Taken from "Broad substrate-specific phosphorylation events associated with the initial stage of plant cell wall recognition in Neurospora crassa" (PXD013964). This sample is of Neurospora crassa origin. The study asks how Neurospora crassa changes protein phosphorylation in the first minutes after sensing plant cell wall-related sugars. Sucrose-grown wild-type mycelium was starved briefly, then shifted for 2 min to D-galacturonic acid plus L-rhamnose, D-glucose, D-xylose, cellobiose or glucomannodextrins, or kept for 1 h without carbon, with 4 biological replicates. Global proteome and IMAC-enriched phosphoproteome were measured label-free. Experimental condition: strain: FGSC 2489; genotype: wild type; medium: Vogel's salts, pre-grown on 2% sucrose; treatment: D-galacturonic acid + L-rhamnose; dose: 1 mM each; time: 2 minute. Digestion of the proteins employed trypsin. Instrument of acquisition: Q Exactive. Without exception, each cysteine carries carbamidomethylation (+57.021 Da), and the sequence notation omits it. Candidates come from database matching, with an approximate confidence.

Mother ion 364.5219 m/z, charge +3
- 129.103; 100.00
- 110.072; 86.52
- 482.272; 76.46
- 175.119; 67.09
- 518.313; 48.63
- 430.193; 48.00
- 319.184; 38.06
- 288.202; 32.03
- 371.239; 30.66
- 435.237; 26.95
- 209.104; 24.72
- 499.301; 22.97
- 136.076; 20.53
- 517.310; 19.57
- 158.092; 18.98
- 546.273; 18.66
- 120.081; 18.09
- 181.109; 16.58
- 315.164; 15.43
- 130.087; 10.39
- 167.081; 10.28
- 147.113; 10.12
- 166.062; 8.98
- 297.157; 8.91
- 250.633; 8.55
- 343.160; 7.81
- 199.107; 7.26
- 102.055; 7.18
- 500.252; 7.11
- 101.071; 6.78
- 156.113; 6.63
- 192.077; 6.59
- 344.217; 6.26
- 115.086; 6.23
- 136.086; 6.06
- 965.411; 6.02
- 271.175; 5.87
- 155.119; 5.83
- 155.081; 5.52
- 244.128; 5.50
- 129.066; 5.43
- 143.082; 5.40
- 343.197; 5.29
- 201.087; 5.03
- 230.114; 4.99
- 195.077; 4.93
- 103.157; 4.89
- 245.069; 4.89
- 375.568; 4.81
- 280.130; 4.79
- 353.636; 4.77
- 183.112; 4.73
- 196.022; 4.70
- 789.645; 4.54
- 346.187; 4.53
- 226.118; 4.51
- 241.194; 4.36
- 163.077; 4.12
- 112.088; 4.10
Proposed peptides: {"DKADVQM[Oxidation]LR": "very strong"}
Modified residues: oxidation on M7 | Calculated mass: 1090.5441 Da | Error: -0.2 ppm | Bond coverage: 6 of 8 | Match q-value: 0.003 | Protein match: 4-amino-5-hydroxymethyl-2-methylpyrimidine phosphate synthase (nmt-1, A7UXC1) | Taxon: Neurospora crassa | Order taken from the database: D1-K2, V5-Q6
Assigned peaks: y1 175.119, y2 288.202, y3 435.237, b2 244.128, b3 315.164, b4 430.193, y1-NH3 158.092, y2-NH3 271.175, y3-CH4SO 371.239, y4-CH4SO 499.301, y4-NH3 546.273, b2-H2O 226.118, b3-H2O 297.157, DVQ internal 343.160, immonium Q 101.071, immonium R-NH3 112.088